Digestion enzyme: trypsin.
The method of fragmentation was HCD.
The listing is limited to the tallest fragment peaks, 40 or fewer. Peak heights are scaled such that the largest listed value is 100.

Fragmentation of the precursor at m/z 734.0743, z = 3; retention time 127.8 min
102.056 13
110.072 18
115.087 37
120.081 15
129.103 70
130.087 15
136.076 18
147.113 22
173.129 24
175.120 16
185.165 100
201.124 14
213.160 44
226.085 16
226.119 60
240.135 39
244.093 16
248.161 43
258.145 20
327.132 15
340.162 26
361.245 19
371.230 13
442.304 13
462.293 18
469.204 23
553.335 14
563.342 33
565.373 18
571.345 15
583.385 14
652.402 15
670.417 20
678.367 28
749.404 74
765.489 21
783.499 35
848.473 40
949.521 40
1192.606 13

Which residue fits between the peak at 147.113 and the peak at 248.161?
Difference 101.048, in line with threonine (T) (residue mass 101.048).

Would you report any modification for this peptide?
The answer is no.

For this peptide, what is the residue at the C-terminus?
Lysine, symbol K.

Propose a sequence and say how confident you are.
{"LVEKLSLPQNETVADTTLTK": "99%"}

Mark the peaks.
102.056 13 imm(E)
110.072 18 ?
115.087 37 ?
120.081 15 ?
129.103 70 y1-H2O
130.087 15 y1-NH3
136.076 18 ?
147.113 22 y1
173.129 24 internal LS-CO
175.120 16 ?
185.165 100 a2
201.124 14 internal LS
213.160 44 b2
226.085 16 internal NE-H2O
226.119 60 internal PQ
240.135 39 internal EK-H2O
244.093 16 internal NE
248.161 43 y2
258.145 20 internal EK
327.132 15 ?
340.162 26 internal PQN
361.245 19 y3
371.230 13 internal EKL
442.304 13 internal KLSL
462.293 18 y4
469.204 23 internal PQNE
553.335 14 ?
563.342 33 y5
565.373 18 b5-H2O
571.345 15 ?
583.385 14 b5
652.402 15 b6-H2O
670.417 20 b6
678.367 28 y6
749.404 74 y7
765.489 21 b7-H2O
783.499 35 b7
848.473 40 y8
949.521 40 y9
1192.606 13 y11

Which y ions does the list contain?
y1, y2, y3, y4, y5, y6, y7, y8, y9 and y11.

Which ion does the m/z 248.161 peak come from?
m/z 248.161 represents y2, namely the last 2 residues (TK), charge 1+.